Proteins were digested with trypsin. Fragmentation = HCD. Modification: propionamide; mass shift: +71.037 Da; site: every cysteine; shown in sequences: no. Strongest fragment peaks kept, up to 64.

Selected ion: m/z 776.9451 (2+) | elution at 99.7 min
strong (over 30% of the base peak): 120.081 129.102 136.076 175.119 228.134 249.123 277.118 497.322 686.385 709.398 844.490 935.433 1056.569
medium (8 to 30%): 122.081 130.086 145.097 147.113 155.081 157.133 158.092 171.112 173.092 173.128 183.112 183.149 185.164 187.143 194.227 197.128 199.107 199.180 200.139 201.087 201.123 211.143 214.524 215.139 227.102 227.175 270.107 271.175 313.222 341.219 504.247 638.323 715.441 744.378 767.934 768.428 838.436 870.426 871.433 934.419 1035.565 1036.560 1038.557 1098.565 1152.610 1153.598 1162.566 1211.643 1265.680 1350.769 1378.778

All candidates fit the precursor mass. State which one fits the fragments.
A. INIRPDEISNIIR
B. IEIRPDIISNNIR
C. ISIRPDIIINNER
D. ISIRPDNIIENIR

Option A: INIRPDEISNIIR.

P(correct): 0.99
Ion assignments: 158.09 -> y1-NH3 | 173.13 -> int IS-CO | 175.12 -> y1 | 183.11 -> int IS-H2O | 199.18 -> int II-CO | 200.14 -> a2 | 201.12 -> int IS | 227.18 -> int II | 228.13 -> b2 | 271.18 -> y2-NH3 | 313.22 -> a3 | 341.22 -> b3 | 497.32 -> b4 | 709.40 -> b6 | 715.44 -> y6 | 767.93 -> precursor-H2O(2+) | 768.43 -> precursor-NH3(2+) | 838.44 -> b7 | 844.49 -> y7 | 1038.56 -> b9 | 1056.57 -> y9 | 1152.61 -> b10 | 1265.68 -> b11 | 1350.77 -> a12 | 1378.78 -> b12